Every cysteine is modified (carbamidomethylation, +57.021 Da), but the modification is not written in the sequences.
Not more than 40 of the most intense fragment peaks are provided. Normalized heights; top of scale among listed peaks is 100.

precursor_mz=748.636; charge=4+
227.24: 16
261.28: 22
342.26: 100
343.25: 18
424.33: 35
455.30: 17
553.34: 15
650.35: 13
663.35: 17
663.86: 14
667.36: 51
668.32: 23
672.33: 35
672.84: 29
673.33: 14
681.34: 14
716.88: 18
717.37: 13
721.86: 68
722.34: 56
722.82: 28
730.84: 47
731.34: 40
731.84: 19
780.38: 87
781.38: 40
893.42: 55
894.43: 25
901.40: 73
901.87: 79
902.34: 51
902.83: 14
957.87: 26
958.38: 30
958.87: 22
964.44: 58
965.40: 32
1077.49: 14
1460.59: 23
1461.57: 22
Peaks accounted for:
| m/z | ion |
|---|---|
| 261.28 | y3 +GGK |
| 424.33 | y4 +Y |
| 553.34 | y5 +E |
| 667.36 | y6 +N |
| 780.38 | y7 +I |
| 893.42 | y8 +I |
| 964.44 | y9 +A |
| 1077.49 | y10 +L |
| 681.34 | b13 2+ |
| 1460.59 | b14 +V |
| 730.84 | b14 2+ |
| 901.87 | b17 2+ +PED |
| 958.38 | b18 2+ +L |
| 650.35 | y6-NH3 |
| 721.86 | b14-H2O 2+ |
| 668.32 | y6 iso1 |
| 781.38 | y7 iso1 |
| 894.43 | y8 iso1 |
| 965.40 | y9 iso1 |
| 1461.57 | b14 iso1 |
Proposed peptide: LPNTHLVMHGSSSVPEDLLAIINEYGGK (high)
Modified residues: none | Explained intensity: 55% | Measured neutral mass: 2990.515 Da | Order not fixed by the main ion series: L1-S13, P15-D17, G26-K28

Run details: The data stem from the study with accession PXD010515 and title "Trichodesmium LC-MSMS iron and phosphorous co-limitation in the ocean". Sample origin: Trichodesmium erythraeum IMS101. Conditions of this sample: strain: IMS101. The peptides result from digestion with trypsin. Which instrument? Orbitrap Fusion. MS2 resolution: low (0.5 m/z tolerance).